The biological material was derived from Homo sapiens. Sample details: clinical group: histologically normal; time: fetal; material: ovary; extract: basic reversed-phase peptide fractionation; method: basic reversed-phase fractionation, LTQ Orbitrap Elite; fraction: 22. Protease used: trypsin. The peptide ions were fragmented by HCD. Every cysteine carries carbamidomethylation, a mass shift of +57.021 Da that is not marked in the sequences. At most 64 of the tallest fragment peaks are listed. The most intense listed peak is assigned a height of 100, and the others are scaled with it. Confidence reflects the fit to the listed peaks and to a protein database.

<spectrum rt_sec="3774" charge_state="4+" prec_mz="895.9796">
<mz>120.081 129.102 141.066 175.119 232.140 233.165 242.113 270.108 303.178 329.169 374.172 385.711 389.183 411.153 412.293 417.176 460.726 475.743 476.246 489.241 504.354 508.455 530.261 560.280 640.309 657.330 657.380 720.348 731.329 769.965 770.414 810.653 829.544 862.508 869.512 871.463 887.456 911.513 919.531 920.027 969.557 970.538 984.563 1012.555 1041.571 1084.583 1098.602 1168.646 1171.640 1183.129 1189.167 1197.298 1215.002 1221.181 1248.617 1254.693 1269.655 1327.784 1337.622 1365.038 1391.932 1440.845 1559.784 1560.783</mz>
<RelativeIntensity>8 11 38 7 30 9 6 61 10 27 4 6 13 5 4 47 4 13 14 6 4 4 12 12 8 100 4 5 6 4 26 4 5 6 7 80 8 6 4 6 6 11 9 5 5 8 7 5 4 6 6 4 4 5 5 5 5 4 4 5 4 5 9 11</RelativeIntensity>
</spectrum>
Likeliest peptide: [Carbamyl]-PEFLEDPSVLTKDKLKSELVANNVTLPAGEQR - good
Modified residues: carbamylation on the N-terminus
Molecular formula: C157H258N42O53
Matched intensity: 64%
Bond coverage: 14 of 31
Protein: Lamina-associated polypeptide 2, isoform alpha (TMPO, P42166)
Measured neutral mass: 3579.889 Da
Order not fixed by the main ion series: E5-V20, A21-N22, G29-E30
Peak identities:
  175.12 y1
  303.18 y2
  489.24 y4
  560.28 y5
  657.33 y6
  329.17 y6 2+
  770.41 y7
  385.71 y7 2+
  871.46 y8
  970.54 y9
  1084.58 y10
  1269.66 y12
  141.07 b1
  270.11 b2
  417.18 b3
  530.26 b4
  640.31 y6-NH3
  1183.13 b21-H2O 2+
  242.11 a2
  389.18 a3
  120.08 imm. F